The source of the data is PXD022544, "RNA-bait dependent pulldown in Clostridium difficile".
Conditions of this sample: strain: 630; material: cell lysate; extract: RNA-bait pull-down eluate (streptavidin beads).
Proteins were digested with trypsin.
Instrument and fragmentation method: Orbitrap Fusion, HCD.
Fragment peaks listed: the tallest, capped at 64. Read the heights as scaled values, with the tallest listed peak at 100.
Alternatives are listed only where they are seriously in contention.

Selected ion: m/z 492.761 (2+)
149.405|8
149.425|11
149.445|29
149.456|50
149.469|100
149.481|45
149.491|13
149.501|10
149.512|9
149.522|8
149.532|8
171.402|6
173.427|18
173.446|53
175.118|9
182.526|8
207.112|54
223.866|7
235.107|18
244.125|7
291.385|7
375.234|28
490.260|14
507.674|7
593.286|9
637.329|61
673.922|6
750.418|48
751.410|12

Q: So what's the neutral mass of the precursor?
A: 983.507 Da [(m/z − 1.00728) × 2].

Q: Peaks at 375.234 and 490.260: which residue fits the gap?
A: Difference 115.026, in line with aspartate (D) (residue mass 115.027).

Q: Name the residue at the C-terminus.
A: Residue: arginine (R).

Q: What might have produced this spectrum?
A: AYIFDSLR 0.99

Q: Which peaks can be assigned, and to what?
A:
ion	m/z
y1	175.118
a2	207.112
b2	235.107
y3	375.234
y4	490.260
y5	637.329
y6	750.418